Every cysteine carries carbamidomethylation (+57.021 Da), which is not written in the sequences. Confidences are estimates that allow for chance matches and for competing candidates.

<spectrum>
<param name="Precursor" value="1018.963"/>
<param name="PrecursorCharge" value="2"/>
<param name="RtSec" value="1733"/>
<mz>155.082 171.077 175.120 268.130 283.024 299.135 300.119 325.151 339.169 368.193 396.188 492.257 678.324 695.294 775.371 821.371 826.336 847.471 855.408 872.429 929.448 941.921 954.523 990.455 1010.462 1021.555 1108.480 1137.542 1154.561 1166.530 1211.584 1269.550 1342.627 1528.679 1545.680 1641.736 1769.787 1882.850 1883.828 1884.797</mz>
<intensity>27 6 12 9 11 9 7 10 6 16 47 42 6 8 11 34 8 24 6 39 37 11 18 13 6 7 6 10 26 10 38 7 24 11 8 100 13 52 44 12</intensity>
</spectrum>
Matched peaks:
175.12 → y1
492.26 → y4
678.32 → y6
775.37 → y7
872.43 → y8
929.45 → y9
1154.56 → y11
1211.58 → y12
1342.63 → y13
1528.68 → y15
1641.74 → y16
821.37 → y16++
1769.79 → y18
1882.85 → y19
941.92 → y19++
990.46 → y20++
155.08 → b2
268.13 → b3
325.15 → b4
396.19 → b5
695.29 → b8
826.34 → b9
1108.48 → b12
1545.68 → b17
855.41 → y8-NH3
1137.54 → y11-NH3
368.19 → a5
1010.46 → prec-NH3++
171.08 → P(ox)G internal
299.14 → GAP(ox)G internal
300.12 → P(ox)GE internal
339.17 → PP(ox)GA internal
Suggested sequence: GPP(ox)GAP(ox)GEMGPQGPPGEP(ox)GFR - likely

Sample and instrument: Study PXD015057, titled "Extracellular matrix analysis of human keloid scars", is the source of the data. Species sampled: Homo sapiens. Enzyme: trypsin. These spectra were measured on Q Exactive.